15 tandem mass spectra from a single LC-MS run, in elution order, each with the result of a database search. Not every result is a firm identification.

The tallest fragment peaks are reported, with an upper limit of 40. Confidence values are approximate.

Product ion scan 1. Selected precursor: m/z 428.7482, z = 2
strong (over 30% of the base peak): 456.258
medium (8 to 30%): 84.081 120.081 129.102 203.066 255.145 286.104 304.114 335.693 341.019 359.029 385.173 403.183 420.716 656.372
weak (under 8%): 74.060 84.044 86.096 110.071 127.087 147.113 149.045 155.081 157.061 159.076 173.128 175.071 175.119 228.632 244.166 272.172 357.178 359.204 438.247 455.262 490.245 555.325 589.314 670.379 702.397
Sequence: unassigned

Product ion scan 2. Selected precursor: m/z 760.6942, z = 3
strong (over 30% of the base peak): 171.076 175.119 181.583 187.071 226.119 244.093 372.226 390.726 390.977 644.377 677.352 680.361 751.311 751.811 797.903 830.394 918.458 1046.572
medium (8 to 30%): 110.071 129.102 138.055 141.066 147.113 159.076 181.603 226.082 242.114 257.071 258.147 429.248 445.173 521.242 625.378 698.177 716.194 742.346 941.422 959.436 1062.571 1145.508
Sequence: GENGSP[+15.9949]GAP[+15.9949]GAP[+15.9949]GHP[+15.9949]GPPGPVGPAGK 0.20; or GENGSP[+15.9949]GAP[+15.9949]GAP[+15.9949]GHPGPP[+15.9949]GPVGPAGK 0.15; or none of these 0.65
Same sequence; the site is what is uncertain.
Annotated peaks for the first candidate: 110.071 -> H immonium, 129.102 -> y1-18, 147.113 -> y1, 159.076 -> a2, 171.076 -> internal P[+15.9949]G, 187.071 -> b2, 226.082 -> internal EN-18, 226.119 -> internal GPA, 242.114 -> internal P[+15.9949]GA, 244.093 -> internal EN, 258.147 -> y3-17, 372.226 -> y4, 429.248 -> y5, 445.173 -> b5, 625.378 -> y7, 677.352 -> y15^2, 751.311 -> b17^2, 751.811 -> b17^2 13C, 797.903 -> y18^2, 918.458 -> y21^2, 1046.572 -> y12

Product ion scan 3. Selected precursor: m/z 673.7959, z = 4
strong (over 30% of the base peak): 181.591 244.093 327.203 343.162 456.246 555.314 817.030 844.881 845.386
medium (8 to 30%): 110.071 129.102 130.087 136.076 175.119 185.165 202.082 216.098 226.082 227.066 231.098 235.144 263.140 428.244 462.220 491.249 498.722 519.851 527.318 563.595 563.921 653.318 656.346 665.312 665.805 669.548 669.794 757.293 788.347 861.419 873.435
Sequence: DQSNVTEETPEGEEHHPVADTENK 0.60; or none of these 0.40
Annotated peaks: 110.071 -> H immonium, 129.102 -> y1-18, 130.087 -> y1-17, 216.098 -> a2, 226.082 -> b2-18, 227.066 -> b2-17, 244.093 -> b2, 491.249 -> y4, 563.595 -> y15^3, 669.548 -> prec-17^4, 669.794 -> prec-17^4 13C, 757.293 -> b7-17, 817.030 -> y22^3, 844.881 -> y15^2, 845.386 -> y15^2 13C, 873.435 -> y8

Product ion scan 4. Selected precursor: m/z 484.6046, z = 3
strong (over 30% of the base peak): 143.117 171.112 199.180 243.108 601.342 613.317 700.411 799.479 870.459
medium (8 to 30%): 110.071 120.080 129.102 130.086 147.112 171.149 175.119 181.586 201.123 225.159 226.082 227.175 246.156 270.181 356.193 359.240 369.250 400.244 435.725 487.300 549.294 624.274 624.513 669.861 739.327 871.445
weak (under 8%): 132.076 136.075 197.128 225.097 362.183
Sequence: ILNQIPSHSSSIR 0.70; or none of these 0.30
Annotated peaks: 110.071 -> H immonium, 175.119 -> y1, 199.180 -> a2, 227.175 -> b2, 356.193 -> internal LNQ, 435.725 -> y8^2, 549.294 -> y5, 613.317 -> y11^2, 669.861 -> y12^2

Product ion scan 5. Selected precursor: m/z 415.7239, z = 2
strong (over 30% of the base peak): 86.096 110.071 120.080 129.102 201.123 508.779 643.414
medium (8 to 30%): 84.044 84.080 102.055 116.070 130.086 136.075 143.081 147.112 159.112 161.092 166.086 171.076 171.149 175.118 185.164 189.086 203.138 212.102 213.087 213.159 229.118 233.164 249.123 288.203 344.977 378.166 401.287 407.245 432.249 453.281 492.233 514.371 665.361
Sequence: unidentified

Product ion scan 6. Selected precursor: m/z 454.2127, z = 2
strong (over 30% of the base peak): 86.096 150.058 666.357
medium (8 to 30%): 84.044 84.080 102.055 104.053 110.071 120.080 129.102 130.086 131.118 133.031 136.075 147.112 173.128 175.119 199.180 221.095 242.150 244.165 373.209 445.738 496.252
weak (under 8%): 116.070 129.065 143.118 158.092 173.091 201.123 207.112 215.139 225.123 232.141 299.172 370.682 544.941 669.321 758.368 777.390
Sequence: QQSLETAM 0.30; or none of these 0.70
Annotated peaks: 84.044 -> E-18 immonium, 86.096 -> L/I immonium, 102.055 -> E immonium, 104.053 -> M immonium, 150.058 -> y1, 221.095 -> y2, 669.321 -> b6-18, 758.368 -> b7

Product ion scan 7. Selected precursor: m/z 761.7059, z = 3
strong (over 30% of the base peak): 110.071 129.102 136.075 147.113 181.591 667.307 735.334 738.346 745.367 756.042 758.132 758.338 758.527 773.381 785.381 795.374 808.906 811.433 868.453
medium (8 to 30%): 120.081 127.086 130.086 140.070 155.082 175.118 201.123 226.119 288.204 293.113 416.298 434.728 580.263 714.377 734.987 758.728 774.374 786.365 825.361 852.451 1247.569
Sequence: GEGGPP[+15.9949]GVAGPPGGSGPAGPP[+15.9949]GP[+15.9949]QGVK 0.35; or none of these 0.65
Annotated peaks: 129.102 -> y1-18, 130.086 -> y1-17, 147.113 -> y1, 226.119 -> internal AGP, 434.728 -> y9^2, 667.307 -> b8, 714.377 -> y7, 738.346 -> b9, 756.042 -> prec-17^3, 773.381 -> y18^2, 795.374 -> b10, 808.906 -> y19^2, 811.433 -> y8, 868.453 -> y9, 1247.569 -> b16

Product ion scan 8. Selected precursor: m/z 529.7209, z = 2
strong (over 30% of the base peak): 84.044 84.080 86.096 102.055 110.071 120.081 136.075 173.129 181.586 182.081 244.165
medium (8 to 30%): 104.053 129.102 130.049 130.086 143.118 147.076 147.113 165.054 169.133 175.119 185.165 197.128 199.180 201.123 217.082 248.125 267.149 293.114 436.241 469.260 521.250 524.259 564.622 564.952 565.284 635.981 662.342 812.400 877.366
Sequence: SLMASEEEY 0.30; or none of these 0.70
Annotated peaks: 84.044 -> E-18 immonium, 86.096 -> L/I immonium, 102.055 -> E immonium, 104.053 -> M immonium, 136.075 -> Y immonium, 173.129 -> a2, 182.081 -> y1, 201.123 -> b2, 293.114 -> y2-18, 877.366 -> b8

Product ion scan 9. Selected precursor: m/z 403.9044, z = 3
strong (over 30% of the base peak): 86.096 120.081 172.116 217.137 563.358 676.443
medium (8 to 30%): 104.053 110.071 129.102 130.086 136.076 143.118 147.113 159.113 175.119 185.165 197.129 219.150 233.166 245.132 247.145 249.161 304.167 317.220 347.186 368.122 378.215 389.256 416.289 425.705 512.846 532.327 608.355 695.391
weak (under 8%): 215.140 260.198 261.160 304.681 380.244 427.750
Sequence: ELIVFPHNLK 0.99
Modifications: none | From protein: Nesprin-3 (SYNE3, Q6ZMZ3) | Species: Homo sapiens
Annotated peaks: 86.096 -> L/I immonium, 110.071 -> H immonium, 120.081 -> F immonium, 129.102 -> y1-18, 130.086 -> y1-17, 147.113 -> y1, 215.140 -> a2, 260.198 -> y2, 304.681 -> y5^2, 378.215 -> y6^2, 427.750 -> y7^2, 532.327 -> y9-17^2, 608.355 -> y5

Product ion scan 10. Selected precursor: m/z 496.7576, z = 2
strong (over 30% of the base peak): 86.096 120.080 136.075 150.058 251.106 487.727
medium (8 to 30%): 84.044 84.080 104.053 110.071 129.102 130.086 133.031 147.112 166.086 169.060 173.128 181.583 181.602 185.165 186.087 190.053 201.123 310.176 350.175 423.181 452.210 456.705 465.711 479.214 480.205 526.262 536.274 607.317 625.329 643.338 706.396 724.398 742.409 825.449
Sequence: GQGTLSVVTM 0.99
Modifications: none | From protein: Complement C3 (C3, P01024) | Species: Homo sapiens
Annotated peaks: 84.044 -> Q-17 immonium, 86.096 -> L/I immonium, 104.053 -> M immonium, 150.058 -> y1, 169.060 -> b2-17, 173.128 -> internal LS-28, 186.087 -> b2, 201.123 -> internal LS, 251.106 -> y2, 350.175 -> y3, 526.262 -> b6-18, 536.274 -> y5, 625.329 -> b7-18, 643.338 -> b7, 724.398 -> b8-18, 742.409 -> b8, 825.449 -> b9-18

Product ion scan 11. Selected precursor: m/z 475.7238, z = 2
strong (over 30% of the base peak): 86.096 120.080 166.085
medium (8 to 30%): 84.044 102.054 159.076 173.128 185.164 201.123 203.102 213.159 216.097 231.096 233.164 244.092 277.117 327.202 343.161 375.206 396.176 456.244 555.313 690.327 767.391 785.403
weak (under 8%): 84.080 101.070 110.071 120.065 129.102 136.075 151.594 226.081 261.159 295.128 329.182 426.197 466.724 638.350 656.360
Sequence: SLQWMAGGT 0.35; or none of these 0.65
Annotated peaks: 84.044 -> Q-17 immonium, 86.096 -> L/I immonium, 101.070 -> Q immonium, 102.054 -> y1-18, 120.065 -> y1, 159.076 -> y2-18, 173.128 -> a2, 201.123 -> b2, 216.097 -> y3-18, 329.182 -> b3, 466.724 -> prec-18^2

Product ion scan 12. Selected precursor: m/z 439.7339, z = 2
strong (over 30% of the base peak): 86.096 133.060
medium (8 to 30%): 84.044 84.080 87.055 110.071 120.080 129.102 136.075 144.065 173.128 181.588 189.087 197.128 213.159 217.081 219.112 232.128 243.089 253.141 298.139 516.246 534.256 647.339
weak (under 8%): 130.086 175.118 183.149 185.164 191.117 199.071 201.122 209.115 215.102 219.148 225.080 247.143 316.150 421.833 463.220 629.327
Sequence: DTVFALVN 0.99
Modifications: none | From protein: Alpha-1-antitrypsin (SERPINA1, P01009) | Species: Homo sapiens
Annotated peaks: 86.096 -> L/I immonium, 87.055 -> N immonium, 120.080 -> F immonium, 133.060 -> y1, 173.128 -> internal TV-28, 185.164 -> internal LV-28, 189.087 -> a2, 191.117 -> internal FA-28, 199.071 -> b2-18, 201.122 -> internal TV, 213.159 -> internal LV, 215.102 -> y2-17, 217.081 -> b2, 219.112 -> internal FA, 219.148 -> internal VF-28, 232.128 -> y2, 247.143 -> internal VF, 298.139 -> b3-18, 316.150 -> b3, 463.220 -> b4, 516.246 -> b5-18, 534.256 -> b5, 629.327 -> b6-18, 647.339 -> b6

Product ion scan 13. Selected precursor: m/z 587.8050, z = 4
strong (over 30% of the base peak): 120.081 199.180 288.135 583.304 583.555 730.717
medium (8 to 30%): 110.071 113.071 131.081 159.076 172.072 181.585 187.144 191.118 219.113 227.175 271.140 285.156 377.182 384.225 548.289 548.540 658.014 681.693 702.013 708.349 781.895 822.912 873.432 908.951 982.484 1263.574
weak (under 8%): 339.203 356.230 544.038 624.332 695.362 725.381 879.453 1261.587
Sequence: NQYALLLIMDEEPGGQLVTDK isolated at M+1 0.30; or none of these 0.70
Annotated peaks: 583.304 -> prec-17^4, 583.555 -> prec-17^4 13C, 822.912 -> y15^2, 879.453 -> y16^2

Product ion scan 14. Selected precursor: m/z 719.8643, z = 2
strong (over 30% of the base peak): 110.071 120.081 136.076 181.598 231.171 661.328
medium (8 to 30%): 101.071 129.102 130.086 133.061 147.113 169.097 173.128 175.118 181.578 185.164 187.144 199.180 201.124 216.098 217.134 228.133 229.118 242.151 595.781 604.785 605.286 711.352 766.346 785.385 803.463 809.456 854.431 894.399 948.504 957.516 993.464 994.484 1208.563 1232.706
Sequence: FPSGTFEQVSQLV 0.80; or none of these 0.20
Annotated peaks: 101.071 -> Q immonium, 120.081 -> F immonium, 217.134 -> a2, 231.171 -> y2, 711.352 -> prec-17^2, 766.346 -> b7, 894.399 -> b8, 993.464 -> b9, 1208.563 -> b11

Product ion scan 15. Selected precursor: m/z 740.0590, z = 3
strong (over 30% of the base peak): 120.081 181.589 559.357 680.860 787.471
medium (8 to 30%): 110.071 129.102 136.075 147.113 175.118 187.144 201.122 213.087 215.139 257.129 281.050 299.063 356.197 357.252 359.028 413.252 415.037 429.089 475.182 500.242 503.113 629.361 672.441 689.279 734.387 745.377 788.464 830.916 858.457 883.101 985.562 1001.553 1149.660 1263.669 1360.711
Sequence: TLSSEVQIPDFDVDLGTILR 0.90
Modifications: none | From protein: Apolipoprotein B-100 (APOB, P04114) | Species: Homo sapiens
Annotated peaks: 120.081 -> F immonium, 175.118 -> y1, 187.144 -> a2, 201.122 -> internal LS, 213.087 -> internal PD, 215.139 -> b2, 475.182 -> internal PDFD, 559.357 -> y5, 672.441 -> y6, 680.860 -> y12^2, 689.279 -> internal PDFDVD, 734.387 -> prec-17^3, 745.377 -> b7, 787.471 -> y7, 858.457 -> b8, 1263.669 -> y11, 1360.711 -> y12

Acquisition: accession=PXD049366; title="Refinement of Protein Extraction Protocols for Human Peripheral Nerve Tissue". This sample is of Homo sapiens origin. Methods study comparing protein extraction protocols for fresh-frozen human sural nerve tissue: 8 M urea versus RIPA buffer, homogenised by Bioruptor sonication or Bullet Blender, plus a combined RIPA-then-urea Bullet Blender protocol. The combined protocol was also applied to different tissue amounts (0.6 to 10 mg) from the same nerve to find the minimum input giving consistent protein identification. Sample details: material: sural nerve tissue, fresh frozen; extract: RIPA buffer then 8 M urea, Bullet Blender; dose: 10000 µg tissue. Proteins were proteolysed with trypsin. The fragmentation method was HCD, and the measurements were made on Orbitrap Eclipse.